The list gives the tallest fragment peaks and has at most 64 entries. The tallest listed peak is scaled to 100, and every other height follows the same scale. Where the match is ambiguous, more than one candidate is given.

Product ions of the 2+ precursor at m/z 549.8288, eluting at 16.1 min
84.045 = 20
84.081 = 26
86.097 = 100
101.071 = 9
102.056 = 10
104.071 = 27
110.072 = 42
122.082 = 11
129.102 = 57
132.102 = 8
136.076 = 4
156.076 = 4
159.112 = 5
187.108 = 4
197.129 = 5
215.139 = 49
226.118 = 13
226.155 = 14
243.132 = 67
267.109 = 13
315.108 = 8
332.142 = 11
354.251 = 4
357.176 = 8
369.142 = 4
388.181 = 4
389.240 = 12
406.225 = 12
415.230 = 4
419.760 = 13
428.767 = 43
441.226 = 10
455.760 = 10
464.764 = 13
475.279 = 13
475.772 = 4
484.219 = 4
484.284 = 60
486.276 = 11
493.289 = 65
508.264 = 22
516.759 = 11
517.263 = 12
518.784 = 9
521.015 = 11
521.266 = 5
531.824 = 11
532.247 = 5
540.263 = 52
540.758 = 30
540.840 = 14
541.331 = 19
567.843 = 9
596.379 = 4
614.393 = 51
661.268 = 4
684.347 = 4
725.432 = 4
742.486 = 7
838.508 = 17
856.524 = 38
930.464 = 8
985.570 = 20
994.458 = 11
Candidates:
1. IENKPKKEL (confidence 99%)
Formula: C49H87N13O15
Theoretical neutral mass: 1097.6445 Da
Precursor error: -1.3 ppm
Bond coverage: 7 of 8
Protein match: DNA topoisomerase 2-alpha (TOP2A, P11388)
What each peak is: imm. L/I = 86.10; b2 = 243.13; y8++ = 493.29; b8++ = 484.28; y5 = 614.39; a2 = 215.14; y7++ = 428.77; y7 = 856.52; imm. K-NH3 = 84.08; y8 = 985.57; imm. E-H2O = 84.05; b7 = 838.51; int. KP = 226.16; b7++ = 419.76; b8-H2O++ = 475.28; y3 = 389.24; imm. E = 102.06; b3 = 357.18; y1 = 132.10; y6 = 742.49; y5-H2O = 596.38; int. KPK = 354.25; b8-NH3++ = 475.77

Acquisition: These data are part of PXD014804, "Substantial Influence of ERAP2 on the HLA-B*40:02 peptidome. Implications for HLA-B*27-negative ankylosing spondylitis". Organism(s): Homo sapiens. Recorded for this sample: strain: HMy2.C1R transfected with HLA-B*40:02; material: B lymphoblastoid cells; extract: HLA class I-bound peptides (W6/32 immunoaffinity, acid elution). Proteolytic digestion was not part of the sample preparation. Instrument and fragmentation method: Q Exactive, HCD.